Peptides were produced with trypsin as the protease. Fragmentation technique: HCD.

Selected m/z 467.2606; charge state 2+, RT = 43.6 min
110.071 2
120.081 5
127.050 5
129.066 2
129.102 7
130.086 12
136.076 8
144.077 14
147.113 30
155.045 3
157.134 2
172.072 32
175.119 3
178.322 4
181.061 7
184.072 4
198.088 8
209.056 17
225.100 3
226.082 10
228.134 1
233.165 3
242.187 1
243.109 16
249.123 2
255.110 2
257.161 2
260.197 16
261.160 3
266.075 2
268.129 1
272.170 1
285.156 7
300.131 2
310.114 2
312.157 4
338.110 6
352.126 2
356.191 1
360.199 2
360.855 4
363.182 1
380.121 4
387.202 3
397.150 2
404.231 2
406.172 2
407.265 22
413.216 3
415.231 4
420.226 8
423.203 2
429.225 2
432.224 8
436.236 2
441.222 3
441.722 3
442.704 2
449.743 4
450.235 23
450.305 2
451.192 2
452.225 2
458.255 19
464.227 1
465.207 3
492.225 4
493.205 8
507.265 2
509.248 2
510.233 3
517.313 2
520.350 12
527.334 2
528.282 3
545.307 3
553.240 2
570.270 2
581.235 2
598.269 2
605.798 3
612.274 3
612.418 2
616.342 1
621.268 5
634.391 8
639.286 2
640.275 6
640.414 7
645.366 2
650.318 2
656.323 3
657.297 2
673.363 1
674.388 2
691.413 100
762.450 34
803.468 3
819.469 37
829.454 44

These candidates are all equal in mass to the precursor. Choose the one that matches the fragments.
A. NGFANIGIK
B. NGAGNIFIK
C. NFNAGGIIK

Option B, NGAGNIFIK. Matched b and y ions by option: 5 for A, 11 for B and 3 for C.

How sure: 99%
Fragment ions:
691.413  y6
819.469  y8
762.450  y7
172.072  b2
147.113  y1
407.265  y3
458.255  p-H2O 2+
260.197  y2
243.109  b3
144.077  a2
520.350  y4
130.086  y1-NH3
226.082  b3-NH3
634.391  y5
432.224  GNIF internal
285.156  GNI internal
129.102  y1-H2O
120.081  immonium F
510.233  b6-NH3
261.160  IF internal
225.100  b3-H2O
233.165  IF-CO internal
155.045  b2-NH3
129.066  GA internal
674.388  y6-NH3
300.131  b4
397.150  b5-NH3
509.248  b6-H2O
657.297  b7-NH3
228.134  NI internal
242.187  y2-H2O
356.191  AGNI internal